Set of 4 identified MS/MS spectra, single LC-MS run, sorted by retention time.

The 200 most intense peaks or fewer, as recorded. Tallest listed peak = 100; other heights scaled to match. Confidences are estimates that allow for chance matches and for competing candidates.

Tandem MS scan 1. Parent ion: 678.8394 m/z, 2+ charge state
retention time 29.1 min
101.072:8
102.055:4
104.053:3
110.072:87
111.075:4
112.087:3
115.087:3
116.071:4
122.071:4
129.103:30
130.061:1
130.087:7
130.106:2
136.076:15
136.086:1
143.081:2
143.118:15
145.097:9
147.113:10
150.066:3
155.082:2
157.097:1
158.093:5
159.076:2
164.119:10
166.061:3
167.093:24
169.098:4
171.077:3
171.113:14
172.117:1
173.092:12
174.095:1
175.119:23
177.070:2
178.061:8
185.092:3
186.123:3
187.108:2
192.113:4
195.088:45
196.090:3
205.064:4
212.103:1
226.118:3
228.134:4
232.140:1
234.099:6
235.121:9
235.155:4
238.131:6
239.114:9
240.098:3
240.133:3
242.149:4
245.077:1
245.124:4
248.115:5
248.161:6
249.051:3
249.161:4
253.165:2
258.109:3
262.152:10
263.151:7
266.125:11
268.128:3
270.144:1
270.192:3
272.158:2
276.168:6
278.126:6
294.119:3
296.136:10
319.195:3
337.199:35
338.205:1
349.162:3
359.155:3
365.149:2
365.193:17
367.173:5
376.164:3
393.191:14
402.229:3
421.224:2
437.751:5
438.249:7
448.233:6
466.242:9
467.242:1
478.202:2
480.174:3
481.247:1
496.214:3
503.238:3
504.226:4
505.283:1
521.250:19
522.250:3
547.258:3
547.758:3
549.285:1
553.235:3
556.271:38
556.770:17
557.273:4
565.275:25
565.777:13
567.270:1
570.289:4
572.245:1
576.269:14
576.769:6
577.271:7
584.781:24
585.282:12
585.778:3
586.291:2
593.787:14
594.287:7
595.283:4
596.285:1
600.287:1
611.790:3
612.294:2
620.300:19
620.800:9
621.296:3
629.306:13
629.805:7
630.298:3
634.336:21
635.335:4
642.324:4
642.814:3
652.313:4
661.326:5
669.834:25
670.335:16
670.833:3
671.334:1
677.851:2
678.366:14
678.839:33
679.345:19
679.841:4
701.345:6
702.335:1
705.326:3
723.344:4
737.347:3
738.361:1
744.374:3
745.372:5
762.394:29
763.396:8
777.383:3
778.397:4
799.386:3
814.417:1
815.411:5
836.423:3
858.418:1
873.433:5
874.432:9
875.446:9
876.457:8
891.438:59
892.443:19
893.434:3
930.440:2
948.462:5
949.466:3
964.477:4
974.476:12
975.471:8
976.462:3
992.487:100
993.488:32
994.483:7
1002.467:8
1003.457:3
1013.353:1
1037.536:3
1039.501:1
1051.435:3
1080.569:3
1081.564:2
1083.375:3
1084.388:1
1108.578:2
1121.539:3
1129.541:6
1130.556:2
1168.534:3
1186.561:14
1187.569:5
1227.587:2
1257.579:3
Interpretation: VAGHTEQLQMSR, 99%
Monoisotopic mass: 1355.6616 Da; From protein: Keratin, type I cytoskeletal 19 (KRT19, P08727); Species: Homo sapiens
Assignments:
m/z 992.487: y8
m/z 110.072: immonium H
m/z 891.438: y7
m/z 195.088: int GH
m/z 556.271: y9-18^2+
m/z 337.199: a4
m/z 678.839: precursor^2+
m/z 993.488: y8 M+1
m/z 762.394: y6
m/z 669.834: precursor-18^2+
m/z 565.275: y9^2+
m/z 584.781: y10-18^2+
m/z 167.093: int GH-28
m/z 175.119: y1
m/z 634.336: y5
m/z 892.443: y7 M+1
m/z 620.300: y11-18^2+
m/z 521.250: y4
m/z 679.345: precursor^2+ M+1
m/z 365.193: b4
m/z 556.770: y9-18^2+ M+1
m/z 670.335: precursor-18^2+ M+1
m/z 143.118: a2
m/z 1186.561: y10
m/z 593.787: y10^2+
m/z 393.191: y3
m/z 171.113: b2
m/z 629.306: y11^2+
m/z 565.777: y9^2+ M+1
m/z 974.476: y8-18
m/z 585.282: y10-18^2+ M+1
m/z 266.125: int AGH
m/z 262.152: y2
m/z 296.136: int GHT
m/z 466.242: b5
m/z 620.800: y11-18^2+ M+1
m/z 239.114: int HT
m/z 763.396: y6 M+1
m/z 975.471: y8-18 M+1
m/z 101.072: immonium Q
m/z 594.287: y10^2+ M+1
m/z 438.249: a5
m/z 629.805: y11^2+ M+1
m/z 994.483: y8 M+2
m/z 278.126: int GHT-18
m/z 448.233: b5-18
m/z 1129.541: y9
m/z 873.433: y7-18
m/z 1187.569: y10 M+1
m/z 158.093: y1-17
m/z 367.173: int AGHT
m/z 745.372: y6-17
m/z 723.344: b7
m/z 679.841: precursor^2+ M+2
m/z 102.055: immonium E
m/z 504.226: y4-17
m/z 635.335: y5 M+1
m/z 557.273: y9-18^2+ M+2
m/z 245.124: y2-17
m/z 964.477: b9
m/z 111.075: immonium H M+1
m/z 242.149: int QL
m/z 228.134: b3
m/z 376.164: y3-17
m/z 670.833: precursor-18^2+ M+2
m/z 585.778: y10-18^2+ M+2
m/z 359.155: int TEQ
m/z 836.423: b8
m/z 112.087: immonium R-17
m/z 503.238: y4-18
m/z 196.090: int GH M+1
m/z 705.326: b7-18
m/z 258.109: int EQ
m/z 522.250: y4 M+1
m/z 496.214: int HTEQ
m/z 240.098: int EQ-18
m/z 104.053: immonium M
m/z 621.296: y11-18^2+ M+2
m/z 338.205: a4 M+1
m/z 467.242: b5 M+1
m/z 172.117: b2 M+1
m/z 671.334: precursor-18^2+ M+3

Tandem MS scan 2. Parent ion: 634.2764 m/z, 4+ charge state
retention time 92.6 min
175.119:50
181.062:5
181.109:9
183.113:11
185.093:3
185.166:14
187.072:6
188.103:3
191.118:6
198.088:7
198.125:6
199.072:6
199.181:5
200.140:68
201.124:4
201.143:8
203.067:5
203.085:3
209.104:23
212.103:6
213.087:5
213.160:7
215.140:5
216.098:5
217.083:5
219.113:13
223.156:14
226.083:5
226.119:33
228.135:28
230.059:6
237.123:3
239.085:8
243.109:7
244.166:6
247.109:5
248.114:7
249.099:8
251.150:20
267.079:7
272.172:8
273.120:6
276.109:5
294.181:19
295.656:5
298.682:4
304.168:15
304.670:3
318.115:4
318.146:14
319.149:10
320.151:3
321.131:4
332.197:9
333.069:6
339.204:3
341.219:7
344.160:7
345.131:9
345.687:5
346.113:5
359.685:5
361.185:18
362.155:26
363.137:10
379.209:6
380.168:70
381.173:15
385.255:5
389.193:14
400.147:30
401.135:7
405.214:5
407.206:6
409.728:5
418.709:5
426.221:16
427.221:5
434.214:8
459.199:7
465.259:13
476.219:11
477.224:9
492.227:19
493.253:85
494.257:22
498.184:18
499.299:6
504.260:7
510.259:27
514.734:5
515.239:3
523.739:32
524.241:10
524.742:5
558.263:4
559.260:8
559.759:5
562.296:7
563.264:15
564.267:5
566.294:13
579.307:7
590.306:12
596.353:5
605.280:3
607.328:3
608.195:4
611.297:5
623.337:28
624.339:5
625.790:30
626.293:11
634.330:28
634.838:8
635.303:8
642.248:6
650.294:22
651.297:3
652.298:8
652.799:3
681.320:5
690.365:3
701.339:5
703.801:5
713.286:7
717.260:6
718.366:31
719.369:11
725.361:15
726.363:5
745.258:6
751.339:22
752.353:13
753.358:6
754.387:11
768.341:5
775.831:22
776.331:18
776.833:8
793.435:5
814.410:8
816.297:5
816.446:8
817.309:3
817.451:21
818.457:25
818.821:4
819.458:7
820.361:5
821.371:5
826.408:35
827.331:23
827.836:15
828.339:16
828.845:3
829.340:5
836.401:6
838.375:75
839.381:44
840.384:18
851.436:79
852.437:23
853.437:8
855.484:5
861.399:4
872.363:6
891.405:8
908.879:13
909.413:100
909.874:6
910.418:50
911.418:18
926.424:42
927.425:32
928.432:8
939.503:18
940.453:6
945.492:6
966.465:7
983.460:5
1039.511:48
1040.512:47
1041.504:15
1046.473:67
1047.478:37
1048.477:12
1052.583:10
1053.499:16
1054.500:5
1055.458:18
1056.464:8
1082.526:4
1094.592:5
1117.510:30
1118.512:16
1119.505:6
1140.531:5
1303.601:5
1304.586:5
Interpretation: QHIPQYC(+57.02)GSC(+57.02)WAHASTSAMADR, 99%
Monoisotopic mass: 2533.0685 Da; From protein: Cathepsin Z (CTSZ, Q9UBR2); Species: Homo sapiens
Assignments:
m/z 909.413: y9
m/z 838.375: y8
m/z 1046.473: y10
m/z 175.119: y1
m/z 910.418: y9 M+1
m/z 839.381: y8 M+1
m/z 1047.478: y10 M+1
m/z 523.739: y10^2+
m/z 1117.510: y11
m/z 775.831: y14^2+
m/z 650.294: y6
m/z 751.339: y7
m/z 492.227: y4
m/z 840.384: y8 M+2
m/z 361.185: y3
m/z 776.331: y14^2+ M+1
m/z 911.418: y9 M+2
m/z 1118.512: y11 M+1
m/z 563.264: y5
m/z 1048.477: y10 M+2
m/z 524.241: y10^2+ M+1
m/z 891.405: y9-18
m/z 776.833: y14^2+ M+2
m/z 249.099: b2-17
m/z 559.260: y11^2+
m/z 652.298: y12^2+
m/z 248.114: b2-18
m/z 344.160: y3-17
m/z 379.209: b3
m/z 273.120: y2-17
m/z 1119.505: y11 M+2
m/z 514.734: y10-18^2+
m/z 820.361: y8-18
m/z 559.759: y11^2+ M+1
m/z 564.267: y5 M+1
m/z 1303.601: y12
m/z 524.742: y10^2+ M+2
m/z 821.371: y8-18 M+1
m/z 318.115: int MAD
m/z 652.799: y12^2+ M+1
m/z 651.297: y6 M+1
m/z 339.204: int IPQ
m/z 515.239: y10-18^2+ M+1

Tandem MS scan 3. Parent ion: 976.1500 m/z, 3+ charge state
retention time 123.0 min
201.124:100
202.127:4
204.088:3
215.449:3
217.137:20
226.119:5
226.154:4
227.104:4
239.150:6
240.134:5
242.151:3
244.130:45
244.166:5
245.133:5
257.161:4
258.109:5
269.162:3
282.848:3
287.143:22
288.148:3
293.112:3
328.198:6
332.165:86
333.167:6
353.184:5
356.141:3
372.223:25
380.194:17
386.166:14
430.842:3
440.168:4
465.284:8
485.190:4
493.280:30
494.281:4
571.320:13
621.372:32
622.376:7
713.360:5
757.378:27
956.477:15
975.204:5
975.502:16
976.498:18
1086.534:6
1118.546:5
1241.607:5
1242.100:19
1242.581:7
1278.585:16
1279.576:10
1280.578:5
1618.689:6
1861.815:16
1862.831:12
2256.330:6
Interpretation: TVMIPGPQLKPEEEYEEAQGEAQKPQ, 90%
Monoisotopic mass: 2925.4066 Da; From protein: Large ribosomal subunit protein mL45 (MRPL45, Q9BRJ2); Species: Homo sapiens
Assignments:
m/z 201.124: b2
m/z 332.165: b3
m/z 244.130: y2
m/z 621.372: int PGPQLK
m/z 493.280: int PGPQL
m/z 757.378: y7
m/z 372.223: y3
m/z 217.137: int MI-28
m/z 380.194: int PGPQ
m/z 1861.815: y16
m/z 956.477: y9
m/z 386.166: int EAQG
m/z 571.320: y5
m/z 1862.831: y16 M+1
m/z 622.376: int PGPQLK M+1
m/z 333.167: b3 M+1
m/z 1618.689: y14-17
m/z 328.198: int AQK
m/z 1241.607: y22^2+
m/z 245.133: int MI
m/z 258.109: int GEA
m/z 226.119: y2-18
m/z 226.154: int KP
m/z 227.104: y2-17
m/z 257.161: int QK
m/z 485.190: int PEEE
m/z 202.127: b2 M+1
m/z 494.281: int PGPQL M+1
m/z 293.112: int EY
m/z 242.151: int QL

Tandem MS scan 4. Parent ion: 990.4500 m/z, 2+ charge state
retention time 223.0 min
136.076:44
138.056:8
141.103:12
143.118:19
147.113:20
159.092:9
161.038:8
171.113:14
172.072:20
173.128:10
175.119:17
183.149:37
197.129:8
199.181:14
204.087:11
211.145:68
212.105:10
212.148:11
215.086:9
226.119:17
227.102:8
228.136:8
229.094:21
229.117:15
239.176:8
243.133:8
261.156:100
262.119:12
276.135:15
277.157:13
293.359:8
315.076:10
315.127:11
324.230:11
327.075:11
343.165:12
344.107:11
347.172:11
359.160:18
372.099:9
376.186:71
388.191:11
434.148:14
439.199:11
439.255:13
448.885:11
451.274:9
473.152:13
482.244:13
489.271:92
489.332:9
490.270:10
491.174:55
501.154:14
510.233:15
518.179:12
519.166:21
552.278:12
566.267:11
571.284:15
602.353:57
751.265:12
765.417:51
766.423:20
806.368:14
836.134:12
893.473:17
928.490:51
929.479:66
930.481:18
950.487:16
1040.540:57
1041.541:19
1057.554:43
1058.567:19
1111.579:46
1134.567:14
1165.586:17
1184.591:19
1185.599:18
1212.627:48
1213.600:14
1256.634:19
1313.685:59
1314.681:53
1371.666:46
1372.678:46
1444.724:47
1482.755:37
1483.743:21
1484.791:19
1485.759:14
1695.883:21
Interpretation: C(+57.02)NGGFMTTAFQYIIDNK, 90%
Monoisotopic mass: 1978.8917 Da; From protein: Cathepsin S (CTSS, P25774); Species: Homo sapiens
Assignments:
m/z 261.156: y2
m/z 489.271: y4
m/z 376.186: y3
m/z 1313.685: y11
m/z 602.353: y5
m/z 1040.540: y8
m/z 1314.681: y11 M+1
m/z 765.417: y6
m/z 1212.627: y10
m/z 1444.724: y12
m/z 1111.579: y9
m/z 136.076: immonium Y
m/z 229.094: int NGG
m/z 519.166: b5-17
m/z 766.423: y6 M+1
m/z 147.113: y1
m/z 172.072: int NG
m/z 1041.541: y8 M+1
m/z 359.160: y3-17
m/z 893.473: y7
m/z 510.233: int AFQY
m/z 229.117: int ID
m/z 276.135: int FQ
m/z 277.157: int YI
m/z 751.265: b7-17
m/z 518.179: b5-18
m/z 262.119: int GGF
m/z 343.165: int IDN
m/z 347.172: int AFQ
m/z 439.199: int FQY
m/z 315.076: b3-17
m/z 490.270: y4 M+1
m/z 372.099: b4-17

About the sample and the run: Origin (species): Homo sapiens. Sample details: material: colon mucosa biopsy (sigmoid); clinical group: healthy control; method: nanoLC C18, Q Exactive Plus, positive DDA, label-free. Method used for fragmentation: HCD.